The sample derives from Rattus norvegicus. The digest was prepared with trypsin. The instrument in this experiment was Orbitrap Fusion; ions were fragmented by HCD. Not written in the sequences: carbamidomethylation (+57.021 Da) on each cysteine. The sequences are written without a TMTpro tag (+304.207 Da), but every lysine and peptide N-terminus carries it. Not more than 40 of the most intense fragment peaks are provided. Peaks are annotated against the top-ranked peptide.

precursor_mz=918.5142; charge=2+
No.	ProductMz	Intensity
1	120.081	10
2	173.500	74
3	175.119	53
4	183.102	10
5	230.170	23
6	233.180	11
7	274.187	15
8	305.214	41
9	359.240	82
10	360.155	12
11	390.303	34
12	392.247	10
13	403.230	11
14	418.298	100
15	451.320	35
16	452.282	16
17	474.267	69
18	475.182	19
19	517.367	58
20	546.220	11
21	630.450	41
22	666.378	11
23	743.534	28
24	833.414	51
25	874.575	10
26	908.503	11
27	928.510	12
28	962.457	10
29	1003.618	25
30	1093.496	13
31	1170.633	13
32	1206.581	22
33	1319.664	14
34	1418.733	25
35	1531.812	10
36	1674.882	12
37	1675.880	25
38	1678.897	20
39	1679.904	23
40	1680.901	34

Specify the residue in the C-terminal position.
Arginine, written R.

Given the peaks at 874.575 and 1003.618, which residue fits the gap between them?
The gap amounts to 129.043; the matching residue is glutamate (E) at residue mass 129.043.

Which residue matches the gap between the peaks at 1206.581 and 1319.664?
It works out to 113.083, which fits leucine or isoleucine (L/I) (residue mass 113.084).

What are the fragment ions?
175.119 = y1 +R | 359.240 = y3 +AL | 474.267 = y4 +D | 833.414 = y7 +PFD | 962.457 = y8 +E | 1093.496 = y9 +M | 1206.581 = y10 +L | 1319.664 = y11 +I | 1418.733 = y12 +V | 418.298 = b1 +L | 517.367 = b2 +V | 630.450 = b3 +I | 743.534 = b4 +L | 874.575 = b5 +M | 1003.618 = b6 +E | 390.303 = a1 | 360.155 = int PFD | 475.182 = int PFDD | 546.220 = int PFDDA | 120.081 = immonium F | 305.214 = whole tag

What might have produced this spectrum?
- LVILMEPFDDALR [0.99]

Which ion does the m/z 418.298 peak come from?
The signal at m/z 418.298 is annotated b1: the first residue (L), charge 1+.

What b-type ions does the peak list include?
b1, b2, b3, b4, b5 and b6.

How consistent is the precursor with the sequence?
Calculated m/z 918.5167 implies an error of -2.7 ppm.